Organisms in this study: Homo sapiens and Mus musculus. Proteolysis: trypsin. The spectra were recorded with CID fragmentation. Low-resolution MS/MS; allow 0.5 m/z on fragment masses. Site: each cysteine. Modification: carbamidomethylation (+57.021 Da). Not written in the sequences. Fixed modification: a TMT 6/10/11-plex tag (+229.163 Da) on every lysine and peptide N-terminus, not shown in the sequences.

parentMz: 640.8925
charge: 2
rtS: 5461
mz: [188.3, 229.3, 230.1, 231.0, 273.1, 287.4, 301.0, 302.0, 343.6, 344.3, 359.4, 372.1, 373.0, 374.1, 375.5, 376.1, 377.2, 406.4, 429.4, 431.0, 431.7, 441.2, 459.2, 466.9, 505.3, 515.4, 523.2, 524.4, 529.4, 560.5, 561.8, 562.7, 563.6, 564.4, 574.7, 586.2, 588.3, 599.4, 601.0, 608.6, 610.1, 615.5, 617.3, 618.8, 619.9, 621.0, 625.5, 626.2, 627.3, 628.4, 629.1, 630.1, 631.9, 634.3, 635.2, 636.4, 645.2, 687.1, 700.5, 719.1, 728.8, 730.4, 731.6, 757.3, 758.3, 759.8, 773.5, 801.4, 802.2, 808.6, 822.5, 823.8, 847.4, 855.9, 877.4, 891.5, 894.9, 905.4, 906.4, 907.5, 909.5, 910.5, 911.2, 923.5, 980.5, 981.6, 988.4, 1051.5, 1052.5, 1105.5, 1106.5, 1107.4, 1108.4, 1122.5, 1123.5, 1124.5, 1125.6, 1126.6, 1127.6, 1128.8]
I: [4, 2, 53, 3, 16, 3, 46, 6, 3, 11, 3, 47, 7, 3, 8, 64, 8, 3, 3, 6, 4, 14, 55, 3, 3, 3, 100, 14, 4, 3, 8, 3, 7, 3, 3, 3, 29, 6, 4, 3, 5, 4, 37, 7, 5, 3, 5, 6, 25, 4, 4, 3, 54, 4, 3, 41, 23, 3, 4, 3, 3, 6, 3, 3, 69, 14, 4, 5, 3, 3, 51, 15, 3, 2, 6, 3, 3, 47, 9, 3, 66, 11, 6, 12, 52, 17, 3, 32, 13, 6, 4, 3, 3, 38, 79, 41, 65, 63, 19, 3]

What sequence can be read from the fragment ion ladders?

Neutral precursor mass: 1279.770 Da, from m/z 640.8925 at charge 2+.

For the y series, read from the C-terminus and start from water plus a proton (19.018):
y1 376.1: +357.1 = K(+229.16)
y2 523.2: +147.1 = F
y3 636.4: +113.2 = L/I
y4 822.5: +186.1 = W
y5 909.5: +87.0 = S
y6 980.5: +71.0 = A
What is left from the last y ion to MH+: 300.3 = A with the terminal +229.16

From a start of one proton (1.007), the b ions read from the N-terminal end:
b1 301.0: +300.0 = A with the terminal +229.16
b2 372.1: +71.1 = A
b3 459.2: +87.1 = S
b4 645.2: +186.0 = W
b5 758.3: +113.1 = L/I
b6 905.4: +147.1 = F
Taking water and the last b ion from MH+ leaves 357.4 = K(+229.16)

We match the spectrum to AASWLFK, calculated mass 1279.769 Da. The mass differences alone cannot distinguish L from I.

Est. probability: 0.99
Marked peaks:
m/z 376.1: y_1
m/z 523.2: y_2
m/z 636.4: y_3
m/z 822.5: y_4
m/z 909.5: y_5
m/z 980.5: y_6
m/z 301.0: b_1
m/z 372.1: b_2
m/z 459.2: b_3
m/z 645.2: b_4
m/z 758.3: b_5
m/z 905.4: b_6
m/z 891.5: y_5-H2O
m/z 441.2: b_3-H2O
m/z 627.3: b_4-H2O
m/z 273.1: a_1
m/z 344.3: a_2
m/z 877.4: a_6
m/z 631.9: precursor-H2O 2+
m/z 373.0: b_2 isotope
m/z 377.2: y_1 isotope
m/z 524.4: y_2 isotope
m/z 628.4: b_4-H2O isotope
m/z 906.4: b_6 isotope
m/z 910.5: y_5 isotope
m/z 981.6: y_6 isotope